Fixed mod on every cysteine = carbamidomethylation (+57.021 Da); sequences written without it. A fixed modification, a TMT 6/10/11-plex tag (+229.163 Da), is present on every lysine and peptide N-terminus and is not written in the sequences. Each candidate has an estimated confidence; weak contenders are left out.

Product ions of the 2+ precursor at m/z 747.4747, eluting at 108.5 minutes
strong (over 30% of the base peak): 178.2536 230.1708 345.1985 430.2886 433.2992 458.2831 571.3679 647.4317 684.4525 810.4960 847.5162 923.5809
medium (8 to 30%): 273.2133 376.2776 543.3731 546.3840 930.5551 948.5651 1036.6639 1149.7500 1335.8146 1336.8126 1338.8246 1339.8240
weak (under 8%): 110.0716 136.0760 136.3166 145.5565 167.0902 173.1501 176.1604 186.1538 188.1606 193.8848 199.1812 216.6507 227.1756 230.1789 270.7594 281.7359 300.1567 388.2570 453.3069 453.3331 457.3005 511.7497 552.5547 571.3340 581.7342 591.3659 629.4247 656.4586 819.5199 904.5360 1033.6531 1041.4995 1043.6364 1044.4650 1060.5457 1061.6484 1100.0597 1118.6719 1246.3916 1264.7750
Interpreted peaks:
mz,ion
136.0760,immonium Y
199.1812,int(LI-CO)
227.1756,int(LI)
230.1708,tag ion
345.1985,b1
376.2776,y1
430.2886,a2
433.2992,y2
458.2831,b2
543.3731,a3
546.3840,y3
571.3679,b3
629.4247,y4-H2O
647.4317,y4
656.4586,a4
684.4525,b4
810.4960,y5
819.5199,a5
847.5162,b5
923.5809,y6
930.5551,b6-H2O
948.5651,b6
1033.6531,a7
1036.6639,y7
1043.6364,b7-H2O
1061.6484,b7
1118.6719,b8
1149.7500,y8
Top candidate: DLILYTIGK
Confidence: 0.99
PTMs: only the fixed ones
Formula: C65[13C]8H122N12[15N]2O18
Calculated mass: 1492.9271 Da
Matched intensity: 79%
Bonds covered: 8 of 8
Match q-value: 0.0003
Taxon: Desulfitobacterium hafniense
Neutral mass: 1492.935 Da

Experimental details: The specimen is from Desulfitobacterium hafniense DCB-2. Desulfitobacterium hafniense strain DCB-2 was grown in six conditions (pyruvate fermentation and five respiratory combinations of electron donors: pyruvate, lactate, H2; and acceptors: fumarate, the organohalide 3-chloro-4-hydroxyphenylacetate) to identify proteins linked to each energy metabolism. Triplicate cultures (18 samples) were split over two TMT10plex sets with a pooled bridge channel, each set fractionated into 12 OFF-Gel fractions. Recorded for this sample: strain: DCB-2; material: cells; extract: OFF-Gel peptide fraction; fraction: 05. The peptides result from digestion with trypsin. Instrument: Orbitrap Fusion Lumos, HCD.